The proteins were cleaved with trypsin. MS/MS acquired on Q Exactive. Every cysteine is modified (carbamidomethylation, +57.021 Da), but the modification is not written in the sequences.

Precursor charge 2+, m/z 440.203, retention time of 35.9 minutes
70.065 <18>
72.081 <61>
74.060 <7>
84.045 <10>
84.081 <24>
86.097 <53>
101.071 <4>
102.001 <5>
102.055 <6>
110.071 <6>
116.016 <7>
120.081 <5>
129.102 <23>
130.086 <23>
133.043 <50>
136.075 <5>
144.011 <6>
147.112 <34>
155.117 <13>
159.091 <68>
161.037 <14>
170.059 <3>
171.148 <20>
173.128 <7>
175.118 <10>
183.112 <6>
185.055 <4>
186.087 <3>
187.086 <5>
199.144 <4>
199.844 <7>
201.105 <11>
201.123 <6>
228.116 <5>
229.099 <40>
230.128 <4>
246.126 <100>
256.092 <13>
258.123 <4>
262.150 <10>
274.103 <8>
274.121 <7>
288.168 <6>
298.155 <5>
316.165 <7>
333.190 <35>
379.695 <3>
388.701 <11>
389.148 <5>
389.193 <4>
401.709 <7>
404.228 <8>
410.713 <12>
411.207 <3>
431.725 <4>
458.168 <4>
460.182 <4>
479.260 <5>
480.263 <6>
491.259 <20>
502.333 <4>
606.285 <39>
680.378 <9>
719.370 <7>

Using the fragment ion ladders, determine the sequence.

Precursor m/z 440.203, charge 2+, neutral mass 878.391 Da.

y series, C-terminal end first, starting from the mass of water plus a proton (19.018):
y1 147.112: +128.094 = K
y2 333.190: +186.078 = W
y3 404.228: +71.038 = A
y4 491.259: +87.031 = S
y5 606.285: +115.026 = D
y6 719.370: +113.085 = L/I
Step from the final y ion to the whole peptide (MH+): 160.03 = C(+57.02)

b series, N-terminal residue first, counted from a proton (1.007):
b2 274.121: +273.114 = a gap (could be C(+57.02) + L/I, or S + W, in either order)
b3 389.148: +115.027 = D

Calculated mass 878.396 Da; matched peptide CLDSAWK. The steps do not tell L from I, so the letters chosen there are not shown by the ladders.

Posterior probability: 0.99
Peak labels: 147.112 -> y1 | 333.190 -> y2 | 404.228 -> y3 | 491.259 -> y4 | 606.285 -> y5 | 719.370 -> y6 | 274.121 -> b2 | 389.148 -> b3 | 129.102 -> y1-H2O | 130.086 -> y1-NH3 | 316.165 -> y2-NH3 | 458.168 -> b4-H2O | 133.043 -> a1 | 246.126 -> a2 | 230.128 -> int. AW-CO | 256.092 -> int. DSA-H2O | 258.123 -> int. AW | 274.103 -> int. DSA | 460.182 -> int. DSAW | 84.081 -> K-NH3 immonium | 86.097 -> L/I immonium | 159.091 -> W immonium